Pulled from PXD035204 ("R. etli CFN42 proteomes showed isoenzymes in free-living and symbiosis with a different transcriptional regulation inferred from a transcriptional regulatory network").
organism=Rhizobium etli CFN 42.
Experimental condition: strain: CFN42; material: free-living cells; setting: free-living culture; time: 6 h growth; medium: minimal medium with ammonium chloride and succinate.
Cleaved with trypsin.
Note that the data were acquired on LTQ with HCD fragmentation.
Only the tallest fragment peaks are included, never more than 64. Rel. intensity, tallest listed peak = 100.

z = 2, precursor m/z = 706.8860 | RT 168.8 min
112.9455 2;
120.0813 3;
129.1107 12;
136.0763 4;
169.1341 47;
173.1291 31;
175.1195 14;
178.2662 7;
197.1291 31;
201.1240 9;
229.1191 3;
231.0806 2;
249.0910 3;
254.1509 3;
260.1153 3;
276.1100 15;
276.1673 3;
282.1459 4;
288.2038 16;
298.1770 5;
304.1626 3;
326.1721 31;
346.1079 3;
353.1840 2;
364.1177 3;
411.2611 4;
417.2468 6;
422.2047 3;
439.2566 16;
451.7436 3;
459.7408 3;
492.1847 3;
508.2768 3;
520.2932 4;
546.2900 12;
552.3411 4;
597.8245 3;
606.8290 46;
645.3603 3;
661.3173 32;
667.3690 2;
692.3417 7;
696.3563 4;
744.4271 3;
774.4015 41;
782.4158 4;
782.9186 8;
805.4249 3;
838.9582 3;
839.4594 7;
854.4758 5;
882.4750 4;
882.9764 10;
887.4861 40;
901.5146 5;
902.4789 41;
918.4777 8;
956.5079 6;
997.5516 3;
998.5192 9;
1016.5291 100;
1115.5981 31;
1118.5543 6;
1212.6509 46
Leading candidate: SLPVELLDELER
Probability correct: 99%
Formula: C62H105N15O22; Intensity explained: 71%; Backbone bonds with an ion: 10 of 11; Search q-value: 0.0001; Source protein: Carbamoyl phosphate synthase large chain (carB, Q2K603); Taxon: Rhizobium etli; Precursor neutral mass: 1411.757 Da
Fragment matches: int. PV-CO at 169.1341; a2 at 173.1291; y1 at 175.1195; int. PV at 197.1291; b2 at 201.1240; int. VE at 229.1191; b3 at 298.1770; y2 at 304.1626; int. PVE at 326.1721; y3 at 417.2468; int. LPVE at 439.2566; b5-H2O at 508.2768; y4 at 546.2900; int. PVELL at 552.3411; y10-H2O++ at 597.8245; y10++ at 606.8290; y5 at 661.3173; int. PVELLD at 667.3690; y6 at 774.4015; y7 at 887.4861; y8-H2O at 998.5192; y8 at 1016.5291; y9 at 1115.5981; y10 at 1212.6509